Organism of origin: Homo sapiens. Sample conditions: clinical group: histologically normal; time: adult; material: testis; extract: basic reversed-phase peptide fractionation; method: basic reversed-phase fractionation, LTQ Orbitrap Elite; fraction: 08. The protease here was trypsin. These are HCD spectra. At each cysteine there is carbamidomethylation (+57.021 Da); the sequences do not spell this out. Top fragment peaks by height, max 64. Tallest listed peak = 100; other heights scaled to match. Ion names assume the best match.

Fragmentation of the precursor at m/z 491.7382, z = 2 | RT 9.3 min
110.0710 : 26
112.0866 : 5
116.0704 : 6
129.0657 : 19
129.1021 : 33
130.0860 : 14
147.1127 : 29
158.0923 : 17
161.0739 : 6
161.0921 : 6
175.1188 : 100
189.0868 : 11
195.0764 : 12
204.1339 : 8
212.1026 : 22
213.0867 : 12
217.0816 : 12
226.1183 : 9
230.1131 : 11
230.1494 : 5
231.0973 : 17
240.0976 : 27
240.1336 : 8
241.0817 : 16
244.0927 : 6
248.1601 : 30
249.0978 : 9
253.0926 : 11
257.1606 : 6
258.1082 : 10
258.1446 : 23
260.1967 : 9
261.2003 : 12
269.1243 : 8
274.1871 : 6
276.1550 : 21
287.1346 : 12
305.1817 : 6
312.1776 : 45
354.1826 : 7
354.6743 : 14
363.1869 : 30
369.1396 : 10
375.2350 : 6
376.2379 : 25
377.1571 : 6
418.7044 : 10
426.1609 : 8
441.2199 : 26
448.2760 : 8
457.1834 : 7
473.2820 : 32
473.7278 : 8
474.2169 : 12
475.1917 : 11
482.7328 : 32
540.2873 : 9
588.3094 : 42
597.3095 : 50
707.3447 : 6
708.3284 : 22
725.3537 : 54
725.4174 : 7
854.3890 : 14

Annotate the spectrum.
- 110.0710: immonium H
- 112.0866: immonium R-NH3
- 158.0923: y1-NH3
- 175.1188: y1
- 230.1131: a2
- 240.0976: b2-H2O
- 241.0817: b2-NH3
- 258.1082: b2
- 312.1776: y2
- 354.1826: y6-H2O++
- 354.6743: y6-NH3++
- 363.1869: y6++
- 369.1396: b3-NH3
- 418.7044: y7-H2O++
- 426.1609: b4-NH3
- 441.2199: y3
- 482.7328: parent-H2O++
- 540.2873: y4
- 597.3095: y5

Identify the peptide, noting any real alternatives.
* QEQGVEHR, 99%

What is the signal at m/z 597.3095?
What appears at m/z 597.3095 is y5, namely the last 5 residues (GVEHR), charge 1+.